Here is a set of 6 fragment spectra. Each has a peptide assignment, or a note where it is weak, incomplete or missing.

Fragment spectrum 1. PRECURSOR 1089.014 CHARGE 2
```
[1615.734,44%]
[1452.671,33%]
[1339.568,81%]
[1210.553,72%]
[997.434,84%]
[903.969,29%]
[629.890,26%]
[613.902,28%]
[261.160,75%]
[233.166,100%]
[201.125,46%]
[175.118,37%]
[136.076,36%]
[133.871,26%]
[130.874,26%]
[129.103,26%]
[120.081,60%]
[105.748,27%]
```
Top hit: FIAETYLENVEC[+71.0371]YNE[+14.0157]VR
P(correct): 0.20
Other contenders: FIAETYLENVE[+14.0157]C[+71.0371]YNEVR [0.20]; none of these [0.60]
Same sequence; the site is what is uncertain.
Fragment annotation (first sequence):
233.166,a2
997.434,y7
261.160,b2
1210.553,y9
120.081,Imm-F
1615.734,y12
175.118,y1
136.076,Imm-Y
1452.671,y11

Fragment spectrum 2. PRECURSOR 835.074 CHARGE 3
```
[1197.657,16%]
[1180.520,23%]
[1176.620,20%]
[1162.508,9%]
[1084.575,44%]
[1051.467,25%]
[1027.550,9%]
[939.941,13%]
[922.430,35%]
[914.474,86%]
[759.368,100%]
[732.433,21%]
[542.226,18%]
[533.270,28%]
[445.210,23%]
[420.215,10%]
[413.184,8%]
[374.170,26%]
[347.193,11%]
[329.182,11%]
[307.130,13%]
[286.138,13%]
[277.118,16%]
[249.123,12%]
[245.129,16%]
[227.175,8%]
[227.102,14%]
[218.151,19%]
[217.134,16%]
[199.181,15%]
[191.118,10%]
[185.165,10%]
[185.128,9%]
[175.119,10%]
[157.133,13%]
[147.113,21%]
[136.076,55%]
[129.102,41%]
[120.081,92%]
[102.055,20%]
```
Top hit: LKYE[Methyl]LAPFEAFEEYPEWEAK
P(correct): 0.75
Other contenders: none of these [0.25]
Fragment annotation:
759.368,y6
120.081,Imm-F
136.076,Imm-Y
129.102,y1-H2O
922.430,y7
533.270,y4
374.170,internal PFE
1051.467,y8
1180.520,y9
445.210,internal APFE
732.433,b6
147.113,y1
102.055,Imm-E
1176.620,b10
218.151,y2
542.226,internal PEWE
277.118,internal FE
217.134,internal PF-CO
245.129,internal PF
227.102,internal PE
307.130,internal YE[Methyl]
157.133,internal LA-CO
249.123,internal FE-CO
347.193,y3
329.182,y3-H2O
420.215,internal YE[Methyl]L
185.128,internal LA
1162.508,y9-H2O
413.184,internal PEW

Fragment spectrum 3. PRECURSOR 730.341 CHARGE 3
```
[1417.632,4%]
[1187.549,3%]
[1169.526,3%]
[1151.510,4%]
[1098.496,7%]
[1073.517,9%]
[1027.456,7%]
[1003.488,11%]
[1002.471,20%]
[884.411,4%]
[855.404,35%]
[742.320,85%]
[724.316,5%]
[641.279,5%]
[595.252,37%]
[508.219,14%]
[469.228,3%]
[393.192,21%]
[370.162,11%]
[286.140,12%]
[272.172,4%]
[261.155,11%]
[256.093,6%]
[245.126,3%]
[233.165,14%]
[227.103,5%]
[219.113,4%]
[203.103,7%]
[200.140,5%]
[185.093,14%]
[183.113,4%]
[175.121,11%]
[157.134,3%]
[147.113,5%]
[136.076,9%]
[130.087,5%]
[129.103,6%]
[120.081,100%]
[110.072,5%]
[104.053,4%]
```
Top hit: TTTPEEVGD[Methyl]TAAFLFSDMSR
P(correct): 0.35
Other contenders: TTTPEE[Methyl]VGDTAAFLFSDMSR [0.20]; TTTPE[Methyl]EVGDTAAFLFSDMSR [0.20]; none of these [0.25]
Same sequence; the site is what is uncertain.
Fragment annotation (first sequence):
120.081,Imm-F
742.320,y6
595.252,y5
855.404,y7
393.192,y3
1002.471,y8
508.219,y4
185.093,b2-H2O
286.140,b3-H2O
175.121,y1
1073.517,y9
1098.496,b11-H2O
1027.456,b10-H2O
203.103,b2
227.103,internal PE
724.316,y6-H2O
641.279,b6-H2O
219.113,internal AF
104.053,Imm-M
245.126,y2-NH3
1187.549,b12
1169.526,b12-H2O

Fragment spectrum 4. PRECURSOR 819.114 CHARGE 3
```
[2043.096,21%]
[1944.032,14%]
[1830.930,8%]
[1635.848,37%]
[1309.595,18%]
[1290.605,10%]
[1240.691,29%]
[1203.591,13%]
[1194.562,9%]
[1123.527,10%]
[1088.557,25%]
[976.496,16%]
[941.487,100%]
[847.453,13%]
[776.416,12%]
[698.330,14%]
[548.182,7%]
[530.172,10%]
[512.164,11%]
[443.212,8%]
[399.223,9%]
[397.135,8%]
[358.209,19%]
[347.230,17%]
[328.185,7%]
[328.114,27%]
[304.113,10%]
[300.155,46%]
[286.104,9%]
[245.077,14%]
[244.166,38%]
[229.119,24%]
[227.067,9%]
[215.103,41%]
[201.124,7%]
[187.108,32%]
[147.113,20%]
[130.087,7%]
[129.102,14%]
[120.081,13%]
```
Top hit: IDAIVISTQHHPEITLE[Methyl]QIQR
P(correct): 0.20
Other contenders: IDAIVISTQHHPE[Methyl]ITLEQIQR [0.20]; none of these [0.60]
Same sequence; the site is what is uncertain.
Fragment annotation (first sequence):
300.155,b3
1240.691,y10
229.119,b2
2043.096,y17
1944.032,y16
1830.930,y15
201.124,a2

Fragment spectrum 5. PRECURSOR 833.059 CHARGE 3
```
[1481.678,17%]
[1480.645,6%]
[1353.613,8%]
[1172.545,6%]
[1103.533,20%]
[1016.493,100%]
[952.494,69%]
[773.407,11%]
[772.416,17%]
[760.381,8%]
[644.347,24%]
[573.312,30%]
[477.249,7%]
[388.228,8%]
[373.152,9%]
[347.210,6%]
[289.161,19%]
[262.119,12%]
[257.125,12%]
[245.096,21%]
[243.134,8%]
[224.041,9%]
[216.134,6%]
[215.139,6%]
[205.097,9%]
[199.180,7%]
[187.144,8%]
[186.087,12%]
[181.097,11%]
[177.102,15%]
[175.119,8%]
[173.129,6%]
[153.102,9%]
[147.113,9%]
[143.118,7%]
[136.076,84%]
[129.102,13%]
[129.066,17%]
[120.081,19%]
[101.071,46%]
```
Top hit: GFGILN[Deamidated]HTFDSYQPM[Oxidation]QAGQVGGR
P(correct): 0.85
Other contenders: none of these [0.15]
Elemental formula: C109H161N31O35S
Explained intensity: 81%
Protein's organism: Bacillus subtilis
Fragment annotation:
1016.493,y10
136.076,Imm-Y
952.494,y10-CH4SO
101.071,Imm-Q
573.312,y6
644.347,y7
245.096,internal PM[Oxidation]
1103.533,b10
289.161,y3
120.081,Imm-F
772.416,y8
129.066,internal AG
1481.678,b13
177.102,a2
262.119,b3
257.125,internal QAG
186.087,internal GQ
373.152,internal QPM[Oxidation]
205.097,b2
388.228,y4
175.119,y1
1353.613,b12
1172.545,b11-H2O

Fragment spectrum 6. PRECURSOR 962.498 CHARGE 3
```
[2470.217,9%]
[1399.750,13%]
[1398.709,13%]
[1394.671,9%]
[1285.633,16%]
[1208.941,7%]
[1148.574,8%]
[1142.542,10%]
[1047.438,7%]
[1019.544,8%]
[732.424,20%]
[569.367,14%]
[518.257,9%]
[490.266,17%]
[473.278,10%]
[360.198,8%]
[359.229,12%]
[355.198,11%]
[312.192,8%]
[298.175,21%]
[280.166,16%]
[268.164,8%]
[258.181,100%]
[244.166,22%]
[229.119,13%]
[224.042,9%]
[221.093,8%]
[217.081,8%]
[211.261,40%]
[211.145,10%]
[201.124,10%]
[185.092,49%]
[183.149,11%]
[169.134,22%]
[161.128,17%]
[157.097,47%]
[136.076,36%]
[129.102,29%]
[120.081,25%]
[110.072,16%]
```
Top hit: no reliable match

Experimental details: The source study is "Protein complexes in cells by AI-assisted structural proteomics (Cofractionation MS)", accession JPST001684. The sample is from Bacillus subtilis subsp. subtilis str. 168. enzyme=trypsin. Tandem mass spectra were obtained on Q Exactive.